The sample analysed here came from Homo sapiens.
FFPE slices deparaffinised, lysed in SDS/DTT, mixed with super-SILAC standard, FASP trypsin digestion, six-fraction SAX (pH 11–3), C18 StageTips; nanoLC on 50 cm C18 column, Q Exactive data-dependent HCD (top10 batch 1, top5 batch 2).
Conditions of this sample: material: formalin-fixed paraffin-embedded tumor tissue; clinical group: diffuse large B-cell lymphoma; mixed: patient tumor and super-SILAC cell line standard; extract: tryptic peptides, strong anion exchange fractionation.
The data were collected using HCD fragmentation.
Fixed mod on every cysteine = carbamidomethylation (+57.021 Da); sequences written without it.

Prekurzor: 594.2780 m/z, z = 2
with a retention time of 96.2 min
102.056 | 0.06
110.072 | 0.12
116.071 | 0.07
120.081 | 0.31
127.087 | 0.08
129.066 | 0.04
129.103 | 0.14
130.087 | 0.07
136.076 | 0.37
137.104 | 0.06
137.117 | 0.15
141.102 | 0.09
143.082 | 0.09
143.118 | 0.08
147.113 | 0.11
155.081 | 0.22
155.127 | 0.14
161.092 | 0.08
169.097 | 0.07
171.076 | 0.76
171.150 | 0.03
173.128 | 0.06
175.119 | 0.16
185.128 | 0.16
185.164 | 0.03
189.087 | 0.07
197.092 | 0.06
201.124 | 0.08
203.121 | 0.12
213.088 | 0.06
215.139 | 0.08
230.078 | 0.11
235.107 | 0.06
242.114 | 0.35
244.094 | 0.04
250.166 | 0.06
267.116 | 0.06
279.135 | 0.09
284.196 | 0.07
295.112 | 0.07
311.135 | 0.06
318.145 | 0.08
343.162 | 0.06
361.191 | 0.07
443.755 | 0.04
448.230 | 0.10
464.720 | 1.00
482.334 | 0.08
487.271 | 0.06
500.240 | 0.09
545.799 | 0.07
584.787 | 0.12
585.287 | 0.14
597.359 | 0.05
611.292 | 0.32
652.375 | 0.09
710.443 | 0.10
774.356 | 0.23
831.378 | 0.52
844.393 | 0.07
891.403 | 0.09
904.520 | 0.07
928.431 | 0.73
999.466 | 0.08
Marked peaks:
  175.119 y1 +R
  448.230 y3 +SW
  611.292 y4 +Y
  774.356 y5 +Y
  831.378 y6 +G
  928.431 y7 +P
  464.720 y7 2+
  999.466 y8 +A
  500.240 y8 2+
  189.087 b2 +ST
  171.076 b2-H2O
  242.114 b3-H2O
  161.092 a2
  127.087 int. PG-CO
  141.102 int. AP-CO
  155.081 int. PG
  169.097 int. AP
  318.145 int. PGY
  136.076 Y immonium
Plausible peptides:
#1 STAPGYYSWR, probability 99%
Mods: none
Formula: C55H74N14O16
Calculated mass: 1186.5407 Da
Precursor error: +0.6 ppm
Intensity explained: 58%
Protein's organism: Homo sapiens
Observed mass: 1186.541 Da